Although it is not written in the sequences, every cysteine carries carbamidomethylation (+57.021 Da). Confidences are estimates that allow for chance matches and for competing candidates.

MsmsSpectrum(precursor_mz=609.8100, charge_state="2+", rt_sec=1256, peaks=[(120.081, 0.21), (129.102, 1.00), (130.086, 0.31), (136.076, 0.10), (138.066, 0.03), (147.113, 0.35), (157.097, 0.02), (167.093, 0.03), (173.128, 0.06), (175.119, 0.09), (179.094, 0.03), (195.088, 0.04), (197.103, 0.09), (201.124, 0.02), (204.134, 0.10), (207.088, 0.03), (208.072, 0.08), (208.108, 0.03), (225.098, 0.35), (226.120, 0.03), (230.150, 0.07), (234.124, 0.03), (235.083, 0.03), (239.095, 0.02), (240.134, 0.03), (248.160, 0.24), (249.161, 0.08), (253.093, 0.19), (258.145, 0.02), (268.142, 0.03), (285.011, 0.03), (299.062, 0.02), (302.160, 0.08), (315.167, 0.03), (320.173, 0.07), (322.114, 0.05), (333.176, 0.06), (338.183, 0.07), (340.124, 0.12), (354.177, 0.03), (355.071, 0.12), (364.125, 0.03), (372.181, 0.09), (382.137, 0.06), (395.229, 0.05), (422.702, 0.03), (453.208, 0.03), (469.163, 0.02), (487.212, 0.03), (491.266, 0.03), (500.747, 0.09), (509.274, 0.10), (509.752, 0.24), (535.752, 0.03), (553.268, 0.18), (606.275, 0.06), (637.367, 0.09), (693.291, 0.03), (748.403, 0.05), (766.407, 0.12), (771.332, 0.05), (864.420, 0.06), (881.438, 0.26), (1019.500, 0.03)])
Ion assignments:
147.113: y1 +K
248.160: y2 +T
395.229: y3 +F
509.274: y4 +N
637.367: y5 +K
766.407: y6 +E
881.438: y7 +D
509.752: y8^2 +H
553.268: y9^2 +S
201.124: b2 +IS
338.183: b3 +H
453.208: b4 +D
129.102: y1-H2O
130.086: y1-NH3
230.150: y2-H2O
491.266: y4-H2O
748.403: y6-H2O
500.747: y8-H2O^2
320.173: b3-H2O
173.128: a2
197.103: internal SH-CO
207.088: internal SH-H2O
225.098: internal SH
240.134: internal EK-H2O
253.093: internal HD
258.145: internal EK
322.114: internal SHD-H2O
340.124: internal SHD
364.125: internal HDE-H2O
382.137: internal HDE
487.212: internal DEKN
120.081: immonium F
Peptide matches:
#1 ISHDEKNFTK [very strong, 99%]
Modified residues: none
Calculated mass: 1217.6041 Da
Error: +1.1 ppm
Intensity explained: 75%
Backbone bonds with an ion: 9 of 9
Protein: HutD-family protein (TDE_2575, Q73K16)
Neutral mass: 1217.605 Da

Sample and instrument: The sample was prepared from Treponema denticola ATCC 35405. Sample details: strain: ATCC 35405. Enzymatic digestion was performed using trypsin. The instrument was Q Exactive.